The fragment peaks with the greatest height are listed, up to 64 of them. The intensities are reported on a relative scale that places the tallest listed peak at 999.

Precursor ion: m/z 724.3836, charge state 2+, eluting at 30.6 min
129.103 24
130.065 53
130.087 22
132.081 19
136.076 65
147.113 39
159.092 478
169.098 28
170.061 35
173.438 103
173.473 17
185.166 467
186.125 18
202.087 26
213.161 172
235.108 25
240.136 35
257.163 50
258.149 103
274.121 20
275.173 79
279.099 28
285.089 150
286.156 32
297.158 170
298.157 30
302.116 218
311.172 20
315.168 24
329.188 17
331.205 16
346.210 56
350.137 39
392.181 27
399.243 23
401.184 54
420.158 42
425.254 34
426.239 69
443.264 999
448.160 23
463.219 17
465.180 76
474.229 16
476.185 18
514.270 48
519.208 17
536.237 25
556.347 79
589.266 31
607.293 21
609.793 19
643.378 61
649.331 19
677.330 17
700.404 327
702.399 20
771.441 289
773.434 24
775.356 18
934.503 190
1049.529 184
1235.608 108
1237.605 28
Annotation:
- y1, 147.11
- y2, 275.17
- y3, 346.21
- y4, 443.26
- y5, 556.35
- y6, 643.38
- y7, 700.40
- y8, 771.44
- y9, 934.50
- y10, 1049.53
- y11, 1235.61
- b2, 213.16
- b3, 399.24
- b4, 514.27
- b5, 677.33
- y1-H2O, 129.10
- y1-NH3, 130.09
- y2-H2O, 257.16
- y2-NH3, 258.15
- y3-NH3, 329.19
- y4-H2O, 425.25
- y4-NH3, 426.24
- y11-NH3^2, 609.79
- a2, 185.17
- int(PA), 169.10
- int(YA), 235.11
- int(WD-CO), 274.12
- int(DY), 279.10
- int(VW), 286.16
- int(PAQ), 297.16
- int(WD), 302.12
- int(DYA), 350.14
- int(VWD), 401.18
- int(WDY), 465.18
- Y immonium, 136.08
- W immonium, 159.09
Best hit: LVWDYAGSLPAQK
Chance of being right: 0.99
Also possible: none found
Modified residues: none | Molecular formula: C68H102N16O19 | Calculated mass: 1446.7507 Da | Precursor mass error: +1.3 ppm | Share of listed intensity explained: 84% | From protein: Cyclically-permuted mutarotase family protein (HMPREF0397_0509, D5RBC4) | Position in protein: 32-44 | Protein's organism: Fusobacterium nucleatum | Measured neutral mass: 1446.753 Da

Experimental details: Species of origin: Fusobacterium nucleatum subsp. nucleatum ATCC 23726. Sample conditions: strain: ATCC 23726. Digested with trypsin. The instrument in this experiment was Orbitrap Fusion; ions were fragmented by HCD.